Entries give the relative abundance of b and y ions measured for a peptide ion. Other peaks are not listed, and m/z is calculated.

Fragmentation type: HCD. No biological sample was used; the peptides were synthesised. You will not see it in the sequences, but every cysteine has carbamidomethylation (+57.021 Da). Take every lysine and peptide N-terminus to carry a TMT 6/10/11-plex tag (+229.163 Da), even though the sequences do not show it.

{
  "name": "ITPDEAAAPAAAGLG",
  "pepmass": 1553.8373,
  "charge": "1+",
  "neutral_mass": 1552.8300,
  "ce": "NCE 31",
  "peaks": [[343.254,21,"b1"],[388.219,1,"y5"],[444.302,39,"b2"],[556.309,21,"y7"],[627.346,5,"y8"],[656.382,39,"b4"],[785.424,25,"b5"],[856.461,36,"b6"],[927.498,72,"b7"],[998.536,100,"b8"],[1095.588,4,"b9"],[1110.543,2,"y13"],[1166.625,13,"b10"],[1237.663,14,"b11"],[1308.700,11,"b12"],[1365.721,5,"b13"],[1478.805,4,"b14"]]
}

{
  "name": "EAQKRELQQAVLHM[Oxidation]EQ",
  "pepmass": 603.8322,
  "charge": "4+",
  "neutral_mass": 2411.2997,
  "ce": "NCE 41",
  "peaks": [[147.076,18,"y1"],[276.119,1,"y2"],[357.894,2,"b5 3+"],[359.213,5,"b1"],[400.908,1,"b6 3+"],[423.154,3,"y3"],[430.250,2,"b2"],[438.603,1,"b7 3+"],[458.287,4,"b4 2+"],[481.289,10,"b8 3+"],[523.975,44,"b9 3+"],[536.337,2,"b5 2+"],[547.654,97,"b10 3+"],[558.308,1,"b3"],[560.213,1,"y4"],[580.677,100,"b11 3+"],[600.859,2,"b6 2+"],[618.372,50,"b12 3+"],[657.401,2,"b7 2+"],[664.058,2,"b13 3+"],[721.430,6,"b8 2+"],[785.459,22,"b9 2+"],[820.978,50,"b10 2+"],[870.512,36,"b11 2+"],[927.054,10,"b12 2+"]]
}

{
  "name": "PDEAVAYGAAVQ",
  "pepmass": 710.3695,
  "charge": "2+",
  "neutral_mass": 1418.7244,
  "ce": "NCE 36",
  "peaks": [[147.076,60,"y1"],[246.145,26,"y2"],[317.182,1,"y3"],[442.250,12,"b2"],[571.292,10,"b3"],[642.330,32,"b4"],[741.398,58,"b5"],[812.435,100,"b6"],[975.498,15,"b7"],[1032.520,23,"b8"],[1103.557,21,"b9"],[1174.594,16,"b10"],[1273.663,2,"b11"]]
}

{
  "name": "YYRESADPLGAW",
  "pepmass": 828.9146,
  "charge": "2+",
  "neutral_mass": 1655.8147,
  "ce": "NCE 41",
  "peaks": [[205.097,23,"y1"],[276.134,6,"y2"],[393.234,16,"b1"],[500.258,6,"b6 2+"],[543.293,2,"y5"],[556.297,12,"b2"],[557.772,100,"b7 2+"],[606.298,10,"b8 2+"],[662.840,4,"b9 2+"],[691.351,6,"b10 2+"],[712.398,3,"b3"],[928.473,2,"b5"],[999.510,7,"b6"],[1114.537,44,"b7"],[1381.695,2,"b10"]]
}

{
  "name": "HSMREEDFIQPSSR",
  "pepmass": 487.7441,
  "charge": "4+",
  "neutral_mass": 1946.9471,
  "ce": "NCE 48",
  "peaks": [[175.119,28,"y1"],[184.118,2,"b1 2+"],[223.622,3,"y4 2+"],[227.634,3,"b2 2+"],[262.151,8,"y2"],[349.183,17,"y3"],[367.229,14,"b1"],[371.205,8,"b4 2+"],[435.726,4,"b5 2+"],[446.236,58,"y4"],[454.261,12,"b2"],[500.248,19,"b6 2+"],[557.761,100,"b7 2+"],[574.294,4,"y5"],[585.302,4,"b3"],[631.295,3,"b8 2+"],[887.425,1,"b13 2+"],[1114.515,3,"b7"]]
}

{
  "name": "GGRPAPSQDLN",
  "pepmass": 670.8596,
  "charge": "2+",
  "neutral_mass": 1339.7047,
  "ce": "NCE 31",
  "peaks": [[133.061,5,"y1"],[246.145,3,"y2"],[287.192,2,"b1"],[334.706,1,"b5 2+"],[383.232,2,"b6 2+"],[426.748,2,"b7 2+"],[490.777,4,"b8 2+"],[500.314,5,"b3"],[548.291,100,"b9 2+"],[604.833,33,"b10 2+"],[668.404,4,"b5"],[673.315,5,"y6"],[841.405,3,"y8"],[1095.574,2,"b9"]]
}

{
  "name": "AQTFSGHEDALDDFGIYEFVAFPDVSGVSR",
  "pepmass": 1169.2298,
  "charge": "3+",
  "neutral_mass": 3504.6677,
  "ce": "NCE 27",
  "peaks": [[505.273,6,"y5"],[544.272,8,"b8 2+"],[601.786,28,"b9 2+"],[604.341,11,"y6"],[637.304,19,"b10 2+"],[693.846,26,"b11 2+"],[751.360,34,"b12 2+"],[808.873,57,"b13 2+"],[816.421,91,"y8"],[882.407,40,"b14 2+"],[910.918,100,"b15 2+"],[963.489,64,"y9"],[967.460,97,"b16 2+"],[1034.526,77,"y10"],[1048.992,42,"b17 2+"],[1113.513,66,"b18 2+"],[1133.595,32,"y11"],[1187.047,49,"b19 2+"],[1236.581,43,"b20 2+"],[1272.100,48,"b21 2+"],[1280.663,22,"y12"],[1345.634,13,"b22 2+"],[1409.706,10,"y13"],[1572.769,24,"y14"]]
}

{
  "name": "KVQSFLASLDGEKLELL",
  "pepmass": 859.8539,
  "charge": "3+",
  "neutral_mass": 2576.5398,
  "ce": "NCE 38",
  "peaks": [[132.102,2,"y1"],[245.186,4,"y2"],[294.218,5,"b1 2+"],[343.752,8,"b2 2+"],[407.781,24,"b3 2+"],[451.297,47,"b4 2+"],[515.821,9,"y7 2+"],[524.831,100,"b5 2+"],[581.373,88,"b6 2+"],[587.428,10,"b1"],[616.892,78,"b7 2+"],[660.408,47,"b8 2+"],[686.497,5,"b2"],[716.950,7,"b9 2+"],[774.464,29,"b10 2+"],[802.974,5,"b11 2+"],[814.555,6,"b3"],[844.570,12,"y5"],[867.496,5,"b12 2+"],[901.587,3,"b4"],[1030.635,27,"y7"],[1046.125,4,"b13 2+"],[1048.656,10,"b5"],[1145.661,27,"y8"],[1161.740,7,"b6"],[1167.188,2,"b15 2+"],[1232.777,7,"b7"],[1258.746,9,"y9"],[1319.809,4,"b8"],[1345.778,14,"y10"],[1416.815,9,"y11"],[1529.899,3,"y12"],[1547.920,3,"b10"]]
}

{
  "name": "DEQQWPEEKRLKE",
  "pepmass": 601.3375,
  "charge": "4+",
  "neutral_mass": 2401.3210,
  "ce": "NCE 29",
  "peaks": [[148.060,1,"y1"],[345.197,16,"b1"],[377.925,100,"y5 3+"],[387.755,3,"y4 2+"],[420.940,39,"y6 3+"],[474.240,19,"b2"],[496.305,39,"y8 3+"],[505.318,4,"y2"],[558.331,21,"y9 3+"],[566.384,5,"y5 2+"],[595.649,9,"b10 3+"],[618.402,4,"y3"],[630.906,4,"y6 2+"],[633.344,1,"b11 3+"],[643.703,7,"y11 3+"],[686.718,8,"y12 3+"],[695.427,4,"y7 2+"],[730.357,34,"b4"],[743.953,54,"y8 2+"],[836.993,8,"y9 2+"],[916.436,6,"b5"],[1142.532,3,"b7"]]
}

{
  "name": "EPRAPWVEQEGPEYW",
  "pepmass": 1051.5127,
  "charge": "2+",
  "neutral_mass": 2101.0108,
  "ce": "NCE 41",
  "peaks": [[205.097,40,"y1"],[359.213,100,"b1"],[368.160,37,"y2"],[456.266,4,"b2"],[533.306,15,"b7 2+"],[594.256,4,"y4"],[597.827,40,"b8 2+"],[612.367,25,"b3"],[661.856,29,"b9 2+"],[683.404,8,"b4"],[726.378,20,"b10 2+"],[754.888,26,"b11 2+"],[780.457,2,"b5"],[803.415,5,"b12 2+"],[867.936,7,"b13 2+"],[966.536,6,"b6"],[1194.647,12,"b8"],[1322.705,3,"b9"],[1451.748,3,"b10"],[1508.770,2,"b11"]]
}

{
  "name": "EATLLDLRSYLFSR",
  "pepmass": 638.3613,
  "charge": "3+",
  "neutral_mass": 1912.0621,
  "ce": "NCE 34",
  "peaks": [[175.119,3,"y1"],[359.213,2,"b1"],[430.250,1,"b2"],[521.296,100,"y8 2+"],[522.303,13,"y4"],[531.298,2,"b3"],[571.343,1,"b8 2+"],[644.382,4,"b4"],[752.932,2,"b11 2+"],[757.466,1,"b5"],[772.399,2,"y6"],[777.936,1,"y13 2+"],[826.466,2,"b12 2+"],[869.982,2,"b13 2+"],[872.493,26,"b6"]]
}

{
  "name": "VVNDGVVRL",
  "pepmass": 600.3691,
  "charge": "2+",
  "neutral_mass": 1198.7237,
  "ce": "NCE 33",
  "peaks": [[132.102,1,"y1"],[272.184,2,"y5 2+"],[288.203,3,"y2"],[329.239,31,"b1"],[387.271,2,"y3"],[428.307,10,"b2"],[534.822,34,"b8 2+"],[542.350,4,"b3"],[543.361,100,"y5"],[657.377,75,"b4"],[658.388,26,"y6"],[714.398,12,"b5"],[772.431,7,"y7"],[813.467,20,"b6"],[871.500,15,"y8"],[912.535,7,"b7"]]
}